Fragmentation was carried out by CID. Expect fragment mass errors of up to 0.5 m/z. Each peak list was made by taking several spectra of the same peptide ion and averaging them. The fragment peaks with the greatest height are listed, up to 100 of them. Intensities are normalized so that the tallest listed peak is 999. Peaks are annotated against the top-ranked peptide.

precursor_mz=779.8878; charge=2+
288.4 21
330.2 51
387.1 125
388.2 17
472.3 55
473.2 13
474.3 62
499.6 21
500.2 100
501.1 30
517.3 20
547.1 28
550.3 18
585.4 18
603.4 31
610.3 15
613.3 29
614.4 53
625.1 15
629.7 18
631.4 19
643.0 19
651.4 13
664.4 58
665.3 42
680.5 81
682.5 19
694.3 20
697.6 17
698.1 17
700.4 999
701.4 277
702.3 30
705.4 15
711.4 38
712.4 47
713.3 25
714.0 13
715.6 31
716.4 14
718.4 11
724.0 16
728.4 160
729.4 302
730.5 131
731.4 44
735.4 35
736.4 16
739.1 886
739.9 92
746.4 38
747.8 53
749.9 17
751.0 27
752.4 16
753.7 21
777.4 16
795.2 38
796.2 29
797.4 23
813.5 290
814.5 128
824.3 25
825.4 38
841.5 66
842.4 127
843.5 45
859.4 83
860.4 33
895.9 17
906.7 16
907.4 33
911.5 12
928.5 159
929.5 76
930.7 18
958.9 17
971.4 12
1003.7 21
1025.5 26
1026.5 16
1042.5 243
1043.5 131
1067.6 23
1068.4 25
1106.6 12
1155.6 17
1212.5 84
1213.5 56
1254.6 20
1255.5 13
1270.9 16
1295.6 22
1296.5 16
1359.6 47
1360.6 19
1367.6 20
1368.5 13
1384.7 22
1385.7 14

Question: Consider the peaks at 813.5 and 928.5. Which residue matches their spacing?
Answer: Spacing 115.0 -> aspartate (D), residue mass 115.0.

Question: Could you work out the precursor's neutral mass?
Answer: The m/z less the proton mass (1.00728), all multiplied by 2, is 1557.761 Da.

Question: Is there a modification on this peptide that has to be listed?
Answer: Yes. To be listed: oxidation on M3.

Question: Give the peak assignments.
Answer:
474.3 → y_3
603.4 → y_4
700.4 → y_5
813.5 → y_6
928.5 → y_7
1042.5 → y_8
1212.5 → y_10
1359.6 → y_11
680.5 → y_11^2
517.3 → b_5
746.4 → b_7
859.4 → b_8
1384.7 → b_12
1025.5 → y_8-NH3
330.2 → b_3-NH3
387.1 → b_4-NH3
500.2 → b_5-NH3
613.3 → b_6-H2O
614.4 → b_6-NH3
728.4 → b_7-H2O
841.5 → b_8-H2O
842.4 → b_8-NH3
1067.6 → b_10-H2O
1068.4 → b_10-NH3
1367.6 → b_12-NH3
388.2 → b_4-NH3 M+1
501.1 → b_5-NH3 M+1
701.4 → y_5 M+1
814.5 → y_6 M+1
843.5 → b_8-NH3 M+1
860.4 → b_8 M+1
929.5 → y_7 M+1
1026.5 → y_8-NH3 M+1
1043.5 → y_8 M+1
1213.5 → y_10 M+1
1360.6 → y_11 M+1
1368.5 → b_12-NH3 M+1
1385.7 → b_12 M+1

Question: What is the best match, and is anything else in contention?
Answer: QAM[Oxidation]GLNDLPEWLR
Posterior probability: 0.99
Could also be: none found

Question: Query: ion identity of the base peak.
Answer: The peak at m/z 700.4 is assigned to y_5, which represents the last 5 residues (PEWLR), charge 1+.

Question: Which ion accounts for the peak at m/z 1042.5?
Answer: Identity of m/z 1042.5: y_8 - the last 8 residues (NDLPEWLR), charge 1+.

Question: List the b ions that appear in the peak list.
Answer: b5, b7, b8 and b12.

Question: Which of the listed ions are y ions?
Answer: y3, y4, y5, y6, y7, y8, y10 and y11.